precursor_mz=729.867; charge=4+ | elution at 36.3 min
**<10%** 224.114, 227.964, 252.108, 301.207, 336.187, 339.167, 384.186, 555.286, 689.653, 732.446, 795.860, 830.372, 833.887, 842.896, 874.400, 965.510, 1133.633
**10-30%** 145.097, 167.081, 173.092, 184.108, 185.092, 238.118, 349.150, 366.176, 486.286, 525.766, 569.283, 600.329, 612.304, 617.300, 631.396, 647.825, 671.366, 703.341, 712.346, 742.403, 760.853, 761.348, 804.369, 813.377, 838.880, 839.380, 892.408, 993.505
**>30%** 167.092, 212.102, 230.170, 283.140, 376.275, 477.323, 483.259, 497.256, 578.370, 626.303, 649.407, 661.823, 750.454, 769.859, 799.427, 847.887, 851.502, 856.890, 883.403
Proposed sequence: (+229.16)-AANNAAGH(+57.02)GSNATDSSAPNATTATTK(+229.16), strong, 90%
Calculated mass: 2915.4375 Da; Intensity explained: 81%; Cleavages seen: 22 of 25; Stretches of unproven order: A2-N3, P18-A20
What each peak is:
| m/z | ion |
|---|---|
| 376.275 | y1 |
| 477.323 | y2 |
| 578.370 | y3 |
| 649.407 | y4 |
| 750.454 | y5 |
| 851.502 | y6 |
| 1133.633 | y9 |
| 301.207 | b1 |
| 486.286 | b3 |
| 600.329 | b4 |
| 671.366 | b5 |
| 742.403 | b6 |
| 799.427 | b7 |
| 993.505 | b8 |
| 497.256 | b8^2 |
| 525.766 | b9^2 |
| 569.283 | b10^2 |
| 626.303 | b11^2 |
| 661.823 | b12^2 |
| 712.346 | b13^2 |
| 769.859 | b14^2 |
| 813.377 | b15^2 |
| 856.890 | b16^2 |
| 892.408 | b17^2 |
| 631.396 | y4-18 |
| 732.446 | y5-18 |
| 617.300 | b11-18^2 |
| 703.341 | b13-18^2 |
| 760.853 | b14-18^2 |
| 761.348 | b14-17^2 |
| 804.369 | b15-18^2 |
| 847.887 | b16-18^2 |
| 883.403 | b17-18^2 |
| 965.510 | a8 |
| 145.097 | int AT-28 |
| 173.092 | int AT |
| 184.108 | int PN-28 |
| 212.102 | int PN |
| 224.114 | int GH(+57.02)-28 |
| 252.108 | int GH(+57.02) |
| 283.140 | int APN |
| 384.186 | int PNAT |
| 230.170 | whole tag |

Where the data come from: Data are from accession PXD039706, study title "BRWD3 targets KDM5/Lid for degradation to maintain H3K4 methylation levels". The sample was taken from Drosophila melanogaster. Conditions of this sample: material: embryos; time: 18-24 h after egg laying; extract: anti-HA immunoprecipitation; mixed conditions: BRWD3-HA IP and Oregon-R control IP, 3 replicates each. Protease used: trypsin. MS/MS on Orbitrap Fusion, fragmentation by HCD.